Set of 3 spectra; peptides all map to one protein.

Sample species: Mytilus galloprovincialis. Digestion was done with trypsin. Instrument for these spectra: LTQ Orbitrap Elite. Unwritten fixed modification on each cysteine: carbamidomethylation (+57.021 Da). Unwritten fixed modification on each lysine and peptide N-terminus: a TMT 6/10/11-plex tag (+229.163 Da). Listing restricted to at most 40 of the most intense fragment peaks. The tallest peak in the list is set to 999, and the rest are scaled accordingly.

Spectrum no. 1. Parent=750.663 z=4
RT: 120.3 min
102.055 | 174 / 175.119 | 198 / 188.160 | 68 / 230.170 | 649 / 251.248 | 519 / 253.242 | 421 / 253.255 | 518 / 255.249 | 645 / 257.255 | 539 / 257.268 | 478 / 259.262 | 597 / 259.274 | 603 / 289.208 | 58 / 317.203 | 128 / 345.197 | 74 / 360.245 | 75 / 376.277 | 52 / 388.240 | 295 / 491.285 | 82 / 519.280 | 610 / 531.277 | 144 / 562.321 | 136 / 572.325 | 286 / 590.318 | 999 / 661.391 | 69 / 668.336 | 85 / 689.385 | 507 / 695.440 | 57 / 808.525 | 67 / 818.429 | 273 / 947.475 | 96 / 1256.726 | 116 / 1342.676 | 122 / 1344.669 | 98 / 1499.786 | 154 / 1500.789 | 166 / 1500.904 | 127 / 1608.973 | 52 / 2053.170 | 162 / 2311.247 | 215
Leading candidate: SAMAVEESSDEINKEILYKR 99%
Peak annotations: y1 (175.12) | y3 (695.44) | y4 (808.53) | y13 (2053.17) | y15 (2311.25) | b1 (317.20) | b2 (388.24) | b3 (519.28) | b4 (590.32) | b5 (689.39) | b6 (818.43) | b7 (947.48) | a1 (289.21) | a2 (360.25) | a3 (491.29) | a4 (562.32) | a5 (661.39) | Imm-E (102.06) | whole tag (230.17)

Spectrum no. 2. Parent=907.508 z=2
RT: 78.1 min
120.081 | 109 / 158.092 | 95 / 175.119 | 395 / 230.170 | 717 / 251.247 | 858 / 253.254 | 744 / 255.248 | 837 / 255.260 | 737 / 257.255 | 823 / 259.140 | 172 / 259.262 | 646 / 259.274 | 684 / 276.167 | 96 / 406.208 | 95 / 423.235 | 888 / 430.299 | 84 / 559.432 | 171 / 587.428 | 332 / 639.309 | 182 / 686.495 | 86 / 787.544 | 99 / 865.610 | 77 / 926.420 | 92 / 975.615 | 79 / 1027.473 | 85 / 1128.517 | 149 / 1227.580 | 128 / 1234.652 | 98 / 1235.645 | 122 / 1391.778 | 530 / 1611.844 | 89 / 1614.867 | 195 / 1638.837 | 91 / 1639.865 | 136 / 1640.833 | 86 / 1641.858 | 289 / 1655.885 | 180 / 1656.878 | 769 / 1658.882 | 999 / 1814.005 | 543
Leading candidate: KVTTSAETDFTR 99%
Peak annotations: y1 (175.12) | y2 (276.17) | y3 (423.24) | y5 (639.31) | y8 (926.42) | y9 (1027.47) | y10 (1128.52) | y11 (1227.58) | b1 (587.43) | b2 (686.50) | b3 (787.54) | b5 (975.62) | b9 (1391.78) | y1-NH3 (158.09) | y2-NH3 (259.14) | y3-NH3 (406.21) | a1 (559.43) | precursor (1814.01) | Imm-F (120.08) | whole tag (230.17)

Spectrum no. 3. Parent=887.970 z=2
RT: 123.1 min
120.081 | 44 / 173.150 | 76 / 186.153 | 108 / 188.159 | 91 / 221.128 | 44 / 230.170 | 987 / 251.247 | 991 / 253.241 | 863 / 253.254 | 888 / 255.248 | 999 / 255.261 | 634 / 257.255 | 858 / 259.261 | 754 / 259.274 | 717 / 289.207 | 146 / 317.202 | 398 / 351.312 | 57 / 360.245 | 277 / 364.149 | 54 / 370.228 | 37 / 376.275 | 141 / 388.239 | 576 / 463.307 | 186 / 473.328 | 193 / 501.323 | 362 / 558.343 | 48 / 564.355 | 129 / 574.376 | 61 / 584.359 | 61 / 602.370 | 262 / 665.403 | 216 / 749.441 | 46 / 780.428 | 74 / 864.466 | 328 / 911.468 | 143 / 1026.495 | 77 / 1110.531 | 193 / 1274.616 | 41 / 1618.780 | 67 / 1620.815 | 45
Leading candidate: SALTFDMDTTSK 99%
Peak annotations: y1 (376.28) | y2 (463.31) | y3 (564.36) | y4 (665.40) | y5 (780.43) | y6 (911.47) | y7 (1026.50) | y9 (1274.62) | b1 (317.20) | b2 (388.24) | b3 (501.32) | b4 (602.37) | b5 (749.44) | b6 (864.47) | b8 (1110.53) | b2-H2O (370.23) | b4-H2O (584.36) | a1 (289.21) | a2 (360.25) | a3 (473.33) | a4 (574.38) | int TFD (364.15) | Imm-F (120.08) | whole tag (230.17)

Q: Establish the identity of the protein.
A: VWFD domain-containing protein (MGAL_10B092382A, A0A8B6HNF8).